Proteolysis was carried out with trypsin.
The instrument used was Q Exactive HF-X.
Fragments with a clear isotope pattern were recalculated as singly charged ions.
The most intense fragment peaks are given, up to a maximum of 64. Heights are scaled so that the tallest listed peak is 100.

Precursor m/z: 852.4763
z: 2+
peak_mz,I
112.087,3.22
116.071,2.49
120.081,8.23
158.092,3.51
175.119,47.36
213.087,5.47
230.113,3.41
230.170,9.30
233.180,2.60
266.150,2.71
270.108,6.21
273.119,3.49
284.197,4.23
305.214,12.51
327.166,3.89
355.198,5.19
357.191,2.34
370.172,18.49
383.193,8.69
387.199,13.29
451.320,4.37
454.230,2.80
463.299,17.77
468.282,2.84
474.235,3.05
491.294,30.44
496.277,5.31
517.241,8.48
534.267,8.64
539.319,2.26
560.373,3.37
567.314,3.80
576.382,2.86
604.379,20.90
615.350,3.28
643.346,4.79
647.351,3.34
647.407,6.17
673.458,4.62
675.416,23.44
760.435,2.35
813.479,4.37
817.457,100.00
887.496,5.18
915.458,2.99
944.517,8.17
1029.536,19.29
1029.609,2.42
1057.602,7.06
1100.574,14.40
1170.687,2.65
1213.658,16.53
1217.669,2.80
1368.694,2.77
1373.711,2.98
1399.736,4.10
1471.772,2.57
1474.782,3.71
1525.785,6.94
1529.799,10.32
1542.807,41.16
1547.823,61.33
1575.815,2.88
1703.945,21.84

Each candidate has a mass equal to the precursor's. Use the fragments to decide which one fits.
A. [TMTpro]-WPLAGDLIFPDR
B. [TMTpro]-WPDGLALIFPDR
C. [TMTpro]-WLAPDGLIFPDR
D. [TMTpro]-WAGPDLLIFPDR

Candidate C. In terms of matched b and y ions, the counts are 10 for A, 10 for B, 16 for C and 10 for D.

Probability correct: 99%
Peak annotations:
| m/z | ion |
|---|---|
| 112.087 | imm(R-NH3) |
| 120.081 | imm(F) |
| 158.092 | y(1)-NH3 |
| 175.119 | y(1) |
| 213.087 | int(PD) |
| 270.108 | int(PDG) |
| 273.119 | y(2)-NH3 |
| 284.197 | int(GLI) |
| 305.214 | whole tag |
| 370.172 | y(3)-NH3 |
| 383.193 | int(PDGL) |
| 387.199 | y(3) |
| 463.299 | a(1) |
| 491.294 | b(1) |
| 496.277 | int(PDGLI) |
| 517.241 | y(4)-NH3 |
| 534.267 | y(4) |
| 576.382 | a(2) |
| 604.379 | b(2) |
| 643.346 | int(PDGLIF) |
| 647.351 | y(5) |
| 675.416 | b(3) |
| 760.435 | y(6) |
| 817.457 | y(7) |
| 887.496 | b(5) |
| 915.458 | y(8)-NH3 |
| 944.517 | b(6) |
| 1029.536 | y(9) |
| 1029.609 | a(7) |
| 1057.602 | b(7) |
| 1100.574 | y(10) |
| 1170.687 | b(8) |
| 1213.658 | y(11) |
| 1703.945 | precursor |